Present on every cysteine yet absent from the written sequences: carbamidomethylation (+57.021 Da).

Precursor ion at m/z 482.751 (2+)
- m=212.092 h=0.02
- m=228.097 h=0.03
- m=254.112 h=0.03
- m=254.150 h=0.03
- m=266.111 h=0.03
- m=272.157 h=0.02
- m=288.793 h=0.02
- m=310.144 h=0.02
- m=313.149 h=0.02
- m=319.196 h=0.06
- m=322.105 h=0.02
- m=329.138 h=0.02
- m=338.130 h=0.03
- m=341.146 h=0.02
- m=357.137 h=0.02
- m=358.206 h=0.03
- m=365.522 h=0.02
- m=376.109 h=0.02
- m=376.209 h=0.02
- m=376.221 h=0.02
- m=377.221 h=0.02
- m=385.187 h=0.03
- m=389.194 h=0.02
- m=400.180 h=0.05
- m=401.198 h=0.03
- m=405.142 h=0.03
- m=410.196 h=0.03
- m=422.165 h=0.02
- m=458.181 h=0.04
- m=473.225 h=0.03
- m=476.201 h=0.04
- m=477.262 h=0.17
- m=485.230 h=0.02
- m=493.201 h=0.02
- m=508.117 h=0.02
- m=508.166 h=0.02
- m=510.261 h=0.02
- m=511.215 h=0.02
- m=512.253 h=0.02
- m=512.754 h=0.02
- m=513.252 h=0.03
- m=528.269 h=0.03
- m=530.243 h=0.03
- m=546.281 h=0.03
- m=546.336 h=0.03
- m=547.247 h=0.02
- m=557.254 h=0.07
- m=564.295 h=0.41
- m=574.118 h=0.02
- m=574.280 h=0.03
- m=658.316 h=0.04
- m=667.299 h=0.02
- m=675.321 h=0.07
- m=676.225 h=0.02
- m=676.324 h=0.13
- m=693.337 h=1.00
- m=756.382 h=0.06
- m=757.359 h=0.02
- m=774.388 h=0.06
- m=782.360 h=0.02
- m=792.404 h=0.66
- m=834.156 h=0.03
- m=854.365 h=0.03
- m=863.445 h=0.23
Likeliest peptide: TAVESTGTAK 0.99
Modified residues: none | Calculated mass: 963.4873 Da | Share of listed intensity explained: 69% | Taxon: Bos taurus | Observed mass: 963.487 Da | Residues whose order the peaks leave open: T8-K10
Fragment matches: 693.34 is y7, 792.40 is y8, 564.30 is y6, 863.45 is y9, 477.26 is y5, 676.32 is y7-17, 675.32 is y7-18, 774.39 is y8-18, 319.20 is y3, 254.15 is b3-18, 358.21 is y4-18, 401.20 is b4, 546.28 is y6-18, 376.22 is y4, 272.16 is b3

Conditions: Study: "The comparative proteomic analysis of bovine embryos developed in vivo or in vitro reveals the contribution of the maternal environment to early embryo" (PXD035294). Species sampled: Bos taurus. The study compares the proteome of bovine embryos developed in vivo (recovered from superovulated, inseminated donors) with embryos produced in vitro, to assess the maternal contribution to early development. Pools of 4 grade-1 embryos at five stages (4-6 cell, 8-12 cell, morula, compact morula, blastocyst) were analysed by label-free quantitative nanoLC-MS/MS, with 3-4 pools per origin and stage. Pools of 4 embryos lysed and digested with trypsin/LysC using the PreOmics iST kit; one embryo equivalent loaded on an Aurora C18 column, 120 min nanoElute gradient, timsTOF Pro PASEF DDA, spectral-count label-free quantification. Conditions of this sample: material: pool of 4 embryos; time: 8-12 cell stage. Peptides were generated by digestion with trypsin. The mass spectrometer was timsTOF.